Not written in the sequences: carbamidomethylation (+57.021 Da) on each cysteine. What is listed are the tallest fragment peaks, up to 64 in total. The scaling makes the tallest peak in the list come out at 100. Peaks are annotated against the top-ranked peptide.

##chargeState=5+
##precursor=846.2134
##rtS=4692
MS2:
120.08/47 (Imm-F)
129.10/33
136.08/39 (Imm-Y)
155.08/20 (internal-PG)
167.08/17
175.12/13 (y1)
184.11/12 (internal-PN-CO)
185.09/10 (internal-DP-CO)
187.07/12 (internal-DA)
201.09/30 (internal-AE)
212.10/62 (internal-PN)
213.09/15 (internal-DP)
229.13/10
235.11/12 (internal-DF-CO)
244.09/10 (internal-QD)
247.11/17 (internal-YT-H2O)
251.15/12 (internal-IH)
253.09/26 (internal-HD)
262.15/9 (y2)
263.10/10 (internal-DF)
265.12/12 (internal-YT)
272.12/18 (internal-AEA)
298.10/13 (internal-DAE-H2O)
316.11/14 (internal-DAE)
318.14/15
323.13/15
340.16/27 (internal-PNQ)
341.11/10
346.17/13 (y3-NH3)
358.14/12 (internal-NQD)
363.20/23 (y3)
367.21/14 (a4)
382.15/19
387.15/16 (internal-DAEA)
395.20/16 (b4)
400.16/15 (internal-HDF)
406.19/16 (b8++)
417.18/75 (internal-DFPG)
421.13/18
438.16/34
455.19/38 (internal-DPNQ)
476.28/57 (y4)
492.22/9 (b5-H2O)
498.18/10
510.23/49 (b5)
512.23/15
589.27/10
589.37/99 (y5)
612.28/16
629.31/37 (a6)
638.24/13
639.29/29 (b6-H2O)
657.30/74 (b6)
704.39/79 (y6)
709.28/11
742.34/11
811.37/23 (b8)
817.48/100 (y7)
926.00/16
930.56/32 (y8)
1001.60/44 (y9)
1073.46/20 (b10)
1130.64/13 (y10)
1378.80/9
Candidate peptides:
  GSIHDFPGFDPNQDAEALYTAMKGFGSDKEAILDIITSR (0.90)
PTMs: none; Monoisotopic mass: 4226.0266 Da; Precursor mass error: +0.9 ppm; Bond coverage: 15 of 38; Precursor neutral mass: 4226.031 Da; Order not shown by the fragments: G1-H4, P7-G8, F9-D10, P11-K29

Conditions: The sample was taken from Homo sapiens. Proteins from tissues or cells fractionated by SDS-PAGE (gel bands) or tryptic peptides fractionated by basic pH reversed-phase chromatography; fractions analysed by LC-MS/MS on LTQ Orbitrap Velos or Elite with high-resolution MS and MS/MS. Sample conditions: clinical group: histologically normal; time: fetal; material: testis; extract: basic reversed-phase peptide fractionation; method: basic reversed-phase fractionation, LTQ Orbitrap Elite; fraction: 13. Peptides were generated by digestion with trypsin. The data were collected using HCD fragmentation.